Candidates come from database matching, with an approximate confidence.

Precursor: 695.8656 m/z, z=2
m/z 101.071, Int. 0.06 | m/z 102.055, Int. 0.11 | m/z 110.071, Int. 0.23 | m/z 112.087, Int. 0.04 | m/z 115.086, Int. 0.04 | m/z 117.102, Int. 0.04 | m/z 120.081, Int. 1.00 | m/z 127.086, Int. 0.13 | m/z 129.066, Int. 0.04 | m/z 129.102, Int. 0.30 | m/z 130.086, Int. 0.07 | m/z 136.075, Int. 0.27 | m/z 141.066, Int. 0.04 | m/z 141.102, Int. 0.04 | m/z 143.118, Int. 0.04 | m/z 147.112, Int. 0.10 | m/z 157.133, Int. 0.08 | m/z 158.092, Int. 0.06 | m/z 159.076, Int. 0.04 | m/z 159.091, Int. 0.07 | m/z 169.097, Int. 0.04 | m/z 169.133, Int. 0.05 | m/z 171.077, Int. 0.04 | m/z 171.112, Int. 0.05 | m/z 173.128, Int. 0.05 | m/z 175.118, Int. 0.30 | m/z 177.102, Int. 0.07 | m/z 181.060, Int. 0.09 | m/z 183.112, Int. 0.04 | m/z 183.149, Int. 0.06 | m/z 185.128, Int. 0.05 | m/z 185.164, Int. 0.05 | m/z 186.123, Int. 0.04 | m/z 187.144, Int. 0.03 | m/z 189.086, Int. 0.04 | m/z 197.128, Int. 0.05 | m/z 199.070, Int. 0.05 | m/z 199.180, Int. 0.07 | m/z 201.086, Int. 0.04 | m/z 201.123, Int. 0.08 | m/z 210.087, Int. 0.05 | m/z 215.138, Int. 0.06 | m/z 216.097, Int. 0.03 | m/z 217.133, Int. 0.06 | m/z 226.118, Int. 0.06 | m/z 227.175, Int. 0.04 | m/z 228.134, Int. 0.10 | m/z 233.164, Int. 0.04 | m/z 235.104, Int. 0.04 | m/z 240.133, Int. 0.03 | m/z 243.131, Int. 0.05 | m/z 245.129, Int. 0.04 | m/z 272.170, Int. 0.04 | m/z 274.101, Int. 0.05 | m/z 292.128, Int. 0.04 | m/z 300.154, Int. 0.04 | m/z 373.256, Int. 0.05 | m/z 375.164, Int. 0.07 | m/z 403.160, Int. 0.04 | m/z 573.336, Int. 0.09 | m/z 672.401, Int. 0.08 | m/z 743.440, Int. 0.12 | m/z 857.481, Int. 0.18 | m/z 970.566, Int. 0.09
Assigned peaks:
175.118  y1 +R
373.256  y3 +VV
573.336  y5 +AE
672.401  y6 +V
743.440  y7 +A
857.481  y8 +N
970.566  y9 +L
274.101  b3 +ESG
158.092  y1-NH3
199.070  b2-H2O
403.160  b4-H2O
102.055  a1
189.086  a2
143.118  int. AV-CO
171.112  int. AV
201.086  int. AE
228.134  int. LN
292.128  int. SGF
300.154  int. VAE
112.087  imm R-NH3
120.081  imm F
Call: ESGFLNAVAEVVR
Match probability: 90%
Molecular formula: C61H99N17O20
Precursor mass error: -6.2 ppm
Bonds covered: 8 of 12
Observed mass: 1389.717 Da
Order not fixed by the main ion series: E1-G3, A9-E10

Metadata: Proteins were digested with trypsin. Fragmentation was carried out by HCD.